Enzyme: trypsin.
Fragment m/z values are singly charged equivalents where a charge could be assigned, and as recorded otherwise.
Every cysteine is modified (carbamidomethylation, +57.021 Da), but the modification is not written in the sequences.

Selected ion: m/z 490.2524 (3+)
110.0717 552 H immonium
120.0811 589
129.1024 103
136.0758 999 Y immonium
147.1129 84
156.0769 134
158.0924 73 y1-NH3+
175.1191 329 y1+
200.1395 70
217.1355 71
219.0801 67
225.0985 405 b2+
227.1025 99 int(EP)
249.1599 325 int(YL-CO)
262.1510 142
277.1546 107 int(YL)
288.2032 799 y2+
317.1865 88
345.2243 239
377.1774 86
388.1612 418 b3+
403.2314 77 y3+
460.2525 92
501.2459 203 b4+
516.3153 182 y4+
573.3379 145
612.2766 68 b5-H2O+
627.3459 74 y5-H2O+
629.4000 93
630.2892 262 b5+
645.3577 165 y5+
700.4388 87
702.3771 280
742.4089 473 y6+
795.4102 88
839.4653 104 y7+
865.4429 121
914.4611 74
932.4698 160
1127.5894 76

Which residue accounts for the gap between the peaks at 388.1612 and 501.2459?
Measured gap 113.0847 versus residue mass 113.0841: a match to leucine or isoleucine (L/I).

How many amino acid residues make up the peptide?
It has 12 residues.

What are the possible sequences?
1. SHYLEPPELDLR [99%]

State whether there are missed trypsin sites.
No site was missed.

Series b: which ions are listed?
b2, b3, b4 and b5.